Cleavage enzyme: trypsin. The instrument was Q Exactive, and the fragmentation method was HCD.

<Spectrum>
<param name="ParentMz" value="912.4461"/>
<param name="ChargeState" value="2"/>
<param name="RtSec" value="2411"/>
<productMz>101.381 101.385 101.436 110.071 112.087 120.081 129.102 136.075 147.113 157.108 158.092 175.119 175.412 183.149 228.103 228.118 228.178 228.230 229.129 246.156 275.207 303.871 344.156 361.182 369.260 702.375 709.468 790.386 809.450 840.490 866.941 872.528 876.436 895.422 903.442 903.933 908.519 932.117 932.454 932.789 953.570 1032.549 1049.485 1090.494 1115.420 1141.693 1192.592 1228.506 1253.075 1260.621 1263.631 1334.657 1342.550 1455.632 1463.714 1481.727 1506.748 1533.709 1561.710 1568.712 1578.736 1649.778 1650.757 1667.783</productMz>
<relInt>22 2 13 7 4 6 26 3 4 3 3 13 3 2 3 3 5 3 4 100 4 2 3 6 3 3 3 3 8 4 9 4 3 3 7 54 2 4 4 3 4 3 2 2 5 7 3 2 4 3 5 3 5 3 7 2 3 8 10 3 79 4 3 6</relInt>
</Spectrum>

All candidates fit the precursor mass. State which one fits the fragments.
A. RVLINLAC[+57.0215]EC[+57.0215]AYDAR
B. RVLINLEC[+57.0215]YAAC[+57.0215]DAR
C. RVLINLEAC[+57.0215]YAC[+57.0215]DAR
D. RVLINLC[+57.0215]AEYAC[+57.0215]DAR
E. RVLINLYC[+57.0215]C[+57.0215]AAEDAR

E, that is, RVLINLYC[+57.0215]C[+57.0215]AAEDAR. Looking at matched b and y ions, we get 14 for A, 14 for B, 14 for C, 14 for D and 18 for E.

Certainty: 99%
Marked peaks: 112.087: imm R-NH3; 136.075: imm Y; 157.108: y(1)-H2O+; 158.092: y(1)-NH3+; 175.119: y(1)+; 228.178: a(2)+; 229.129: y(2)-NH3+; 246.156: y(2)+; 344.156: y(3)-NH3+; 361.182: y(3)+; 369.260: b(3)+; 709.468: b(6)+; 872.528: b(7)+; 903.442: parent-H2O++; 903.933: parent-NH3++; 1115.420: y(9)+; 1192.592: b(9)+; 1228.506: y(10)+; 1263.631: b(10)+; 1334.657: b(11)+; 1342.550: y(11)+; 1455.632: y(12)+; 1463.714: b(12)+; 1561.710: b(13)-NH3+; 1568.712: y(13)+; 1578.736: b(13)+; 1649.778: b(14)+; 1650.757: y(14)-NH3+; 1667.783: y(14)+